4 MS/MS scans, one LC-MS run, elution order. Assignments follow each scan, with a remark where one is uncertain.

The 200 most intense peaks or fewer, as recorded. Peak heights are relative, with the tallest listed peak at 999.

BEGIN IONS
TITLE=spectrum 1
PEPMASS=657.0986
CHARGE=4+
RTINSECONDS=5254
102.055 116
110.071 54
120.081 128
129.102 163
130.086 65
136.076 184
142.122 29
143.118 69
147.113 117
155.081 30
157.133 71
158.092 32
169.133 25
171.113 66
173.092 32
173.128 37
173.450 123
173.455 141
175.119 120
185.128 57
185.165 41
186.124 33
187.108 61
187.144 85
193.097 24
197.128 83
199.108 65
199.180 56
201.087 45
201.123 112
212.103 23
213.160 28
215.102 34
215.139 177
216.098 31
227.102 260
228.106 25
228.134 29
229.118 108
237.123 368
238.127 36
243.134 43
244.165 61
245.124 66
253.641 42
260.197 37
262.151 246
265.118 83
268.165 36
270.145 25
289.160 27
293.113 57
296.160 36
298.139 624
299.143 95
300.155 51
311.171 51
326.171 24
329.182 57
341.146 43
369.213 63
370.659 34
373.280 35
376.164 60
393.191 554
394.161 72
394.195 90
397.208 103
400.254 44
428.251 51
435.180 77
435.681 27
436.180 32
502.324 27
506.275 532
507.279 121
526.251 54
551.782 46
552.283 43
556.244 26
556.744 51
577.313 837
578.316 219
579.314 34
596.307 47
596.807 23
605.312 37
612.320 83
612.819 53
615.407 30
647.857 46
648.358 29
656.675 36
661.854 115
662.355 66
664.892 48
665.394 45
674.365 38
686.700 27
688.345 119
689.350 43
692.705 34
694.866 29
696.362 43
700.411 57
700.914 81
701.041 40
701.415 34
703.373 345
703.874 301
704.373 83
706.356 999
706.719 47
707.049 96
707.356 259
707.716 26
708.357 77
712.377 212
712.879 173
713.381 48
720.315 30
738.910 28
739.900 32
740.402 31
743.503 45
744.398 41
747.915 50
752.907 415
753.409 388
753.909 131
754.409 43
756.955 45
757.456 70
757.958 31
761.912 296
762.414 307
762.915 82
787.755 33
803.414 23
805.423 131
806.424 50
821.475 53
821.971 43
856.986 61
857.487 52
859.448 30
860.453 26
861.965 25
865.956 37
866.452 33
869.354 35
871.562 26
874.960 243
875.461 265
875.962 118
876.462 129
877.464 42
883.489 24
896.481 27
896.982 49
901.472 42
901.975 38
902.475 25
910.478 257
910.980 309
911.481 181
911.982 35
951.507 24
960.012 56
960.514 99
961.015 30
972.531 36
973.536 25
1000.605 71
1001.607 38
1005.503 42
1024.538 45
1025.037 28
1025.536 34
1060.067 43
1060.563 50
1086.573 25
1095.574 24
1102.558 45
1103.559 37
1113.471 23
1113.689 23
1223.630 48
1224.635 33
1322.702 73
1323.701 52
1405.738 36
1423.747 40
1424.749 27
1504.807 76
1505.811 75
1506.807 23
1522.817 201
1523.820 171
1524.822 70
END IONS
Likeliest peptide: LTNVFFHINHVTVPEAVEAIMSR via the M+1 peak [0.99]
Marked peaks: y6 (706.36), y5 (577.31), int PEA (298.14), y3 (393.19), y4 (506.28), b13-18^2 (752.91), b13-18^2 iso1 (753.41), b12-18^2 (703.37), b16^2 iso1 (910.98), b13^2 iso1 (762.41), b12-18^2 iso1 (703.87), b13^2 (761.91), p^3 (875.46), int PE (227.10), y6 iso1 (707.36), b16^2 (910.48), y2 (262.15), b15^2 (874.96), y5 iso1 (578.32), b12^2 (712.38), b13 (1522.82), b16^2 iso2 (911.48), b2 (215.14), b12^2 iso1 (712.88), b13 iso1 (1523.82), b13-18^2 iso2 (753.91), y7 (805.42), imm F (120.08), y4 iso1 (507.28), y1 (175.12), y6-18 (688.35), imm E (102.06), b11^2 (661.85), int VT (201.12), int VE (229.12), int VPEA (397.21), b17^2 iso1 (960.51), int PEA iso1 (299.14), y3 iso1 (394.20), a2 (187.14), b12-18^2 iso2 (704.37), b10^2 (612.32), b2-18 (197.13), b13^2 iso2 (762.92), y6 iso2 (708.36), b13-18 (1504.81), b13-18 iso1 (1505.81), b11 (1322.70), int AI-28 (157.13), b13 iso2 (1524.82), int AV-28 (143.12), int AV (171.11), b11^2 iso1 (662.36), y2-17 (245.12), int PE-28 (199.11), y3-17 (376.16), b3 (329.18), int AI (185.13), b17^2 (960.01), int PEAVE (526.25), imm H (110.07), b10^2 iso1 (612.82), b11 iso1 (1323.70), int EAV (300.16), b3-18 (311.17), b4 (428.25), y7 iso1 (806.42), b10 (1223.63), b12^2 iso2 (713.38), y10^2 (551.78), y10 (1102.56), b18^2 (1024.54), int EA (201.09), a4 (400.25), y6-18 iso1 (689.35), b13-18^2 iso3 (754.41), y10^2 iso1 (552.28), y4^2 (253.64), b16-18^2 (901.47), y9 (1005.50), b12 (1423.75), b16-18^2 iso1 (901.98), int VT-28 (173.13), y10 iso1 (1103.56), b15-18^2 (865.96), b8 (972.53), b12-18 (1405.74), b16^2 iso3 (911.98), y5 iso2 (579.31), b18^2 iso2 (1025.54), b10 iso1 (1224.64), b15-18^2 iso1 (866.45), int EA-28 (173.09), y1-17 (158.09), int TN (216.10), b7 (859.45), b17^2 iso2 (961.02), int IN (228.13), b18^2 iso1 (1025.04), b12 iso1 (1424.75), y5^2 (289.16), b7 iso1 (860.45), b8 iso1 (973.54), b9 (1086.57), b16-18^2 iso2 (902.48), int PE iso1 (228.11), int VPE (326.17), b17-17^2 (951.51), b13-18 iso2 (1506.81)

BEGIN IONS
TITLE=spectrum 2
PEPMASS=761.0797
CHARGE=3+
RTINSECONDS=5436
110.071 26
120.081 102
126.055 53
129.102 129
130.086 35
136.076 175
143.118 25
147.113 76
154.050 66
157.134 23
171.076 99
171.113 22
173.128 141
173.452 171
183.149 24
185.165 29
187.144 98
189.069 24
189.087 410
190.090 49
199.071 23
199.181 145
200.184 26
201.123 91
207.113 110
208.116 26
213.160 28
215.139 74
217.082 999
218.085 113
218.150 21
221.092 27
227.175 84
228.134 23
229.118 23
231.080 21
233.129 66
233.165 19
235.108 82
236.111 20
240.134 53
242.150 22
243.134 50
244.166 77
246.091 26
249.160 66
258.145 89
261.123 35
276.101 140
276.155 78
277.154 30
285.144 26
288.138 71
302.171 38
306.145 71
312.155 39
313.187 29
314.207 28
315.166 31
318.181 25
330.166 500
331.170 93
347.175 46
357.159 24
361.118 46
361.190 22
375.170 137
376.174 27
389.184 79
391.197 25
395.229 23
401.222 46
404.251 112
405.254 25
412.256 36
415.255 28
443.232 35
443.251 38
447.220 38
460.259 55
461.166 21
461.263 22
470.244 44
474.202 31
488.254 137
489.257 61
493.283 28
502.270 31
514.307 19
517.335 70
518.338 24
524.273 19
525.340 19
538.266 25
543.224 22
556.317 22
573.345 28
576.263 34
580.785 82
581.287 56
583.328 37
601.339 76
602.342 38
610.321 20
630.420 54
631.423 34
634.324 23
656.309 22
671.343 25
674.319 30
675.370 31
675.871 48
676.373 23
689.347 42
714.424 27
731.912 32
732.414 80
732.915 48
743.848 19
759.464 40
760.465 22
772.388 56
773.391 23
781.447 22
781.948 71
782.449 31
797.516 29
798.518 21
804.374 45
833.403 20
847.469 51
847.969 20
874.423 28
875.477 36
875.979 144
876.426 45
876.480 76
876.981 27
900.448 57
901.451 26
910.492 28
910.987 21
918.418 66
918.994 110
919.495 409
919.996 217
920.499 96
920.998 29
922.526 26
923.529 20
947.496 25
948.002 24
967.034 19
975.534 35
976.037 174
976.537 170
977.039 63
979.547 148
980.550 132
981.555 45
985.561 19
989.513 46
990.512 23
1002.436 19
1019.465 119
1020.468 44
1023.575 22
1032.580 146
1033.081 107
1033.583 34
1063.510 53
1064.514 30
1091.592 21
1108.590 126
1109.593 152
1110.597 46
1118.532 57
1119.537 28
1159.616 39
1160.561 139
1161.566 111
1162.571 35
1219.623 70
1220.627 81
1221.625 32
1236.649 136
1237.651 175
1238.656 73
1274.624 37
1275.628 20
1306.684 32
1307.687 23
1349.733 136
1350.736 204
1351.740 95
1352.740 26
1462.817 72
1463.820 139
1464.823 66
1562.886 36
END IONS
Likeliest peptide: SELLSGMVLLQEGYELLKEK via the M+2 peak [0.99]
Marked peaks: b2 (217.08), b3 (330.17), a2 (189.09), y16^2 iso1 (919.50), y16^2 iso2 (920.00), y11 iso1 (1350.74), y10 iso1 (1237.65), imm Y (136.08), y17^2 iso1 (976.04), y17^2 iso2 (976.54), y9 iso1 (1109.59), y8 (979.55), y15^2 iso1 (875.98), int SGM (276.10), y12 iso1 (1463.82), int SGMV (375.17), y10 (1236.65), y11 (1349.73), y8 iso1 (980.55), y1-18 (129.10), y9 (1108.59), b2 iso1 (218.09), y3 (404.25), y16^2 (918.99), y16^2 iso3 (920.50), y11 iso2 (1351.74), b3 iso1 (331.17), y2-18 (258.15), y10-17 iso1 (1220.63), y12^2 iso1 (732.41), int LSGM (389.18), y2 (276.16), y1 (147.11), y15^2 iso2 (876.48), y10 iso2 (1238.66), y12 (1462.82), y13^2 iso1 (781.95), int GMV (288.14), y10-17 (1219.62), y4 (517.34), y12 iso2 (1464.82), y17^2 iso3 (977.04), y5 (630.42), a2 iso1 (190.09), y12^2 iso2 (732.92), y11^2 iso1 (675.87), int GMVL (401.22), y9 iso2 (1110.60), y8 iso2 (981.56), y6 (759.46), b3-18 (312.16), b4 (443.25), a3 (302.17), y15^2 (875.48), y1-17 (130.09), y17^2 (975.53), y5 iso1 (631.42), y12^2 (731.91), y10-17 iso2 (1221.63), y11^2 (675.37), y13^2 iso2 (782.45), a4 (415.26), int LLS (314.21), int SGMV iso1 (376.17), y15^2 iso3 (876.98), y11 iso3 (1352.74), y7 (922.53), y3 iso1 (405.25), y4 iso1 (518.34), b2-18 (199.07), y11^2 iso2 (676.37), y6 iso1 (760.47), y13^2 (781.45), y7 iso1 (923.53)

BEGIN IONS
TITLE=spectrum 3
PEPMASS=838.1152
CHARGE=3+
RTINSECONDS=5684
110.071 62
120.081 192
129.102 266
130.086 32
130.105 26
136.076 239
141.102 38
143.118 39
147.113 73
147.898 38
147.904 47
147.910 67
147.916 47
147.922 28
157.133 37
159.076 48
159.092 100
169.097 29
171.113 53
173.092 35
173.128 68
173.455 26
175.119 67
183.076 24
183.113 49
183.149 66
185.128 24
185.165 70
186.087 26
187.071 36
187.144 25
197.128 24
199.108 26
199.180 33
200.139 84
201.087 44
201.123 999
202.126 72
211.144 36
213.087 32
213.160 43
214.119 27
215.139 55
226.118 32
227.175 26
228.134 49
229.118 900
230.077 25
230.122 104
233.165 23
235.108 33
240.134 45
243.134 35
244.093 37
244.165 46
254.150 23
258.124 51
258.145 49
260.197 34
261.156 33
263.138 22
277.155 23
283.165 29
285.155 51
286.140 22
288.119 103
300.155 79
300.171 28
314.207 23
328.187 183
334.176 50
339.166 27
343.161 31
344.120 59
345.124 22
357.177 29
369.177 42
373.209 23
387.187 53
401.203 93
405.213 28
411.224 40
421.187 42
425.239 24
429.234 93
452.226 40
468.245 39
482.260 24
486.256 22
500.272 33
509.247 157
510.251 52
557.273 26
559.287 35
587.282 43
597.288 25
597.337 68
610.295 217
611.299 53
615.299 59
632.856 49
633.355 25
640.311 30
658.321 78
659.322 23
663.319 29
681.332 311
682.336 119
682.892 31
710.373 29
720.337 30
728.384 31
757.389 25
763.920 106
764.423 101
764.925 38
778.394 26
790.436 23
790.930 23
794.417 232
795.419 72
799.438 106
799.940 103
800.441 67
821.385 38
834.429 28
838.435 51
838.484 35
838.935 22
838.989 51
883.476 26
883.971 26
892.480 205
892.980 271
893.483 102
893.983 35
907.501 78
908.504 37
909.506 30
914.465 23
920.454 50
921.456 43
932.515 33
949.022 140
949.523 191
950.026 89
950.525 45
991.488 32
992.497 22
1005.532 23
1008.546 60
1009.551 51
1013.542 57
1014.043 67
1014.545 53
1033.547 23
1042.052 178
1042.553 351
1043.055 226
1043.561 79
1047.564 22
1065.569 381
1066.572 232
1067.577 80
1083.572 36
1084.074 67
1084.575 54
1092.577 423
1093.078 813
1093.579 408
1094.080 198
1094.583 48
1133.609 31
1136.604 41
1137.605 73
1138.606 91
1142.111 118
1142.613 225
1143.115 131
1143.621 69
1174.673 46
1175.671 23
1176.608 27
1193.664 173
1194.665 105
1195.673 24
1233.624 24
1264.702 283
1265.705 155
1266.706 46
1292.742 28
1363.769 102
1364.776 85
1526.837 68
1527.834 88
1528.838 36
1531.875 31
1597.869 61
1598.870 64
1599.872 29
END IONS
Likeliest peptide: DLVTGELWAYVAKGTLIATGGYGR via the M+1 peak [0.99]
Marked peaks: a2 (201.12), b2 (229.12), y21^2 iso1 (1093.08), y21^2 (1092.58), y21^2 iso2 (1093.58), y11 (1065.57), y20^2 iso1 (1042.55), y7 (681.33), y13 (1264.70), y17^2 iso1 (892.98), imm Y (136.08), y11 iso1 (1066.57), y8 (794.42), y20^2 iso2 (1043.06), y22^2 iso1 (1142.61), y6 (610.30), y17^2 (892.48), y21^2 iso3 (1094.08), y18^2 iso1 (949.52), b3 (328.19), y20^2 (1042.05), y12 (1193.66), y5 (509.25), y13 iso1 (1265.71), y18^2 (949.02), y22^2 iso2 (1143.12), y7 iso1 (682.34), y22^2 (1142.11), y16^2 (799.44), y15^2 (763.92), y12 iso1 (1194.67), b2 iso1 (230.12), int TGE (288.12), y16^2 iso1 (799.94), y17^2 iso2 (893.48), y14 (1363.77), y15^2 iso1 (764.42), imm W (159.09), b4 (429.23), int TGEL (401.20), y18^2 iso2 (950.03), y15 iso1 (1527.83), y14 iso1 (1364.78), int AK (200.14), y11 iso2 (1067.58), int GEL (300.16), y20^2 iso3 (1043.56), y9 (907.50), a2 iso1 (202.13), y8 iso1 (795.42), int LV-28 (185.17), y22^2 iso3 (1143.62), y12^2 (597.34), y15 (1526.84), y1 (175.12), y16^2 iso2 (800.44), y19^2 iso1 (1014.04), y21-18^2 iso1 (1084.07), y16 iso1 (1598.87), y16 (1597.87), y10 (1008.55), b6 (615.30), y19^2 (1013.54), int TL (215.14), y21-18^2 iso2 (1084.58), y19^2 iso2 (1014.55), int VTGE (387.19), y6 iso1 (611.30), int VA (171.11), y5 iso1 (510.25), int WA (258.12), y10 iso1 (1009.55), int AYV (334.18), int VTG (258.15), y13^2 (632.86), int TG (159.08), y13 iso2 (1266.71), int VTG-18 (240.13), y18^2 iso3 (950.53), int LV (213.16), int WAY (421.19), b4-18 (411.22), y4 (452.23), b5-18 (468.25), int VA-28 (143.12), y15^2 iso2 (764.93), int IA-28 (157.13), y9 iso1 (908.50), y15 iso2 (1528.84), int GE (187.07), y21-18^2 (1083.57), y17^2 iso3 (893.98), int AT (173.09), int EL (243.13), int LI-28 (199.18), int AY (235.11), b7 (728.38), y9 iso2 (909.51), b7-18 (710.37), y16 iso2 (1599.87), y7-18 (663.32), int LW (300.17), int AYVA (405.21), y17-18^2 iso1 (883.97), y17-18^2 (883.48), int LI (227.18), y13^2 iso1 (633.36), int TL-28 (187.14), b6-18 (597.29), int TL-18 (197.13), int IA (185.13), y12 iso2 (1195.67), y20-17^2 (1033.55), b8 (914.47), int LVT (314.21), y16-18^2 (790.44), y11-18 (1047.56), int YV (263.14), b5 (486.26)

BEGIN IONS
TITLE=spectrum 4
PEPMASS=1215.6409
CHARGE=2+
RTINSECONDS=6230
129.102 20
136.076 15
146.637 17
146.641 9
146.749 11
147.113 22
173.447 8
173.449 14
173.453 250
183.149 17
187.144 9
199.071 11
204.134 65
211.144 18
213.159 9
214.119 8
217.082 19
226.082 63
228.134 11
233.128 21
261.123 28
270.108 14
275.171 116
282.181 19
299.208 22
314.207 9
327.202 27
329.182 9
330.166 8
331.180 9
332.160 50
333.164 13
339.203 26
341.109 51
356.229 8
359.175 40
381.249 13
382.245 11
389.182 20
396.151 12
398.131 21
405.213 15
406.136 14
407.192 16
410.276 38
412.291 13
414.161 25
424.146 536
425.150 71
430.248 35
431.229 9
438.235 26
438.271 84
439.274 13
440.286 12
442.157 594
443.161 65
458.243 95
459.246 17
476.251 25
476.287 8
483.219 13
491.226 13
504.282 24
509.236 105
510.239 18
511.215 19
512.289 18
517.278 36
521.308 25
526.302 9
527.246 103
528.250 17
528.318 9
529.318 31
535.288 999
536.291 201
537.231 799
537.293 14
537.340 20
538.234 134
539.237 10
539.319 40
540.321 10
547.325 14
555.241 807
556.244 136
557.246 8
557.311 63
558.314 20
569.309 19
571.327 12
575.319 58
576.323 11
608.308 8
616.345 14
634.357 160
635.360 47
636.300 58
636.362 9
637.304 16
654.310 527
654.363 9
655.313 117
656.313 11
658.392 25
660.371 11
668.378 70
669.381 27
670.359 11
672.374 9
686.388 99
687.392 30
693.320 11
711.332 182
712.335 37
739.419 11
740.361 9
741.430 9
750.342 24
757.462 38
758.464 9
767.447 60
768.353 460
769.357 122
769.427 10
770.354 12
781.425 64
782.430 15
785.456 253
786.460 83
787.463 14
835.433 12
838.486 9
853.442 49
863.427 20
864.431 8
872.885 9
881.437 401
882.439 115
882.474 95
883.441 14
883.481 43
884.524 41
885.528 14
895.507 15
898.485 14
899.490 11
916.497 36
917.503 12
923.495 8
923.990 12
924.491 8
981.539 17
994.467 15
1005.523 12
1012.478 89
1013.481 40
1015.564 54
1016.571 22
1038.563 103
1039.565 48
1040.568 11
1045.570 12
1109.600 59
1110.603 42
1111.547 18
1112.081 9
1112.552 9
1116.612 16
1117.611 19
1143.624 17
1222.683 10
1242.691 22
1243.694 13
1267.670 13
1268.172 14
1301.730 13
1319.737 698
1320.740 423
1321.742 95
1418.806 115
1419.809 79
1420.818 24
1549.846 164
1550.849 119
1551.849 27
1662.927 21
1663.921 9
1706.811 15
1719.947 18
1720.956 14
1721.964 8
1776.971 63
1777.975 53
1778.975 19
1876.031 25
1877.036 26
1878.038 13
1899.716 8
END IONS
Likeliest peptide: GN[Ammonia-loss]ADTIVGGIMVPIAGVTFVPYAGK [0.70]
Marked peaks: y5 (535.29), b6 (555.24), b6-18 (537.23), y13 (1319.74), b5 (442.16), b5-18 (424.15), b7 (654.31), b9 (768.35), y13 iso1 (1320.74), b10 (881.44), y5 iso1 (536.29), b8 (711.33), y15 (1549.85), y6 (634.36), b6 iso1 (556.24), b6-18 iso1 (538.23), b9 iso1 (769.36), y15 iso1 (1550.85), b7 iso1 (655.31), y3 (275.17), b10 iso1 (882.44), y14 (1418.81), a6 (527.25), y10 (1038.56), y13 iso2 (1321.74), y8 (882.47), b11 (1012.48), int PIAGV (438.27), y14 iso1 (1419.81), b5-18 iso1 (425.15), b5 iso1 (443.16), y2 (204.13), y7 (781.43), y18 (1776.97), b3 (226.08), y11 (1109.60), b7-18 (636.30), y18 iso1 (1777.98), b4 (341.11), int PYA (332.16), a10 (853.44), y10 iso1 (1039.57), y6 iso1 (635.36), y8 iso1 (883.48), y11 iso1 (1110.60), b11 iso1 (1013.48), int GGIM (359.18), int PIAGVT (539.32), b8 iso1 (712.34), int PY (261.12), int IVGG (327.20), y15 iso2 (1551.85), y19 iso1 (1877.04), y4 (438.24), int PIAG (339.20), a5 (414.16), y19 (1876.03), y14 iso2 (1420.82), b9-18 (750.34), y1 (147.11), int PY-28 (233.13), y16 (1662.93), int PYAG (389.18), y1-18 (129.10), b10-18 (863.43), int PIA (282.18), y18 iso2 (1778.98), int DT (217.08), b12 (1111.55), y17 (1719.95), int PI (211.14), y9 (981.54), int PI-28 (183.15), a6 iso1 (528.25), b7-18 iso1 (637.30), b11-18 (994.47), imm Y (136.08), int GVTF (405.21), y7 iso1 (782.43), b10 iso2 (883.44), y5 iso2 (537.29), y17 iso1 (1720.96), int VPIA (381.25), y13-18 (1301.73), y19 iso2 (1878.04), int PIAGV iso1 (439.27), int PYA iso1 (333.16), b9 iso2 (770.35), b8-18 (693.32), y10 iso2 (1040.57), int DT-18 (199.07), int GGI (228.13), b7 iso2 (656.31), y13^2 (660.37), y12 (1222.68), b6-18 iso2 (539.24), int PIAGVT iso1 (540.32), a9 (740.36), y16 iso1 (1663.92), int VPYA (431.23), int AGVT (329.18), int IV (213.16), int TIV (314.21), b12 iso1 (1112.55), y6 iso2 (636.36), b10-18 iso1 (864.43), int DTI (330.17), int VGG (214.12), b6 iso2 (557.25), y17 iso2 (1721.96)

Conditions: Organisms in this study: Sulfurospirillum multivorans and Sulfurospirillum cavolei NBRC 109482. Cells lysed by bead mill; crude extract run briefly into SDS gel, band excised, reduced, alkylated, trypsin digested, ZipTip desalted; nano-LC C18 90 min gradient, Orbitrap Fusion DDA with HCD. Sample conditions: material: cells; extract: crude extract, short SDS gel cleanup. Enzyme used for proteolysis: trypsin. The spectra come from Orbitrap Fusion, and fragmentation was by HCD.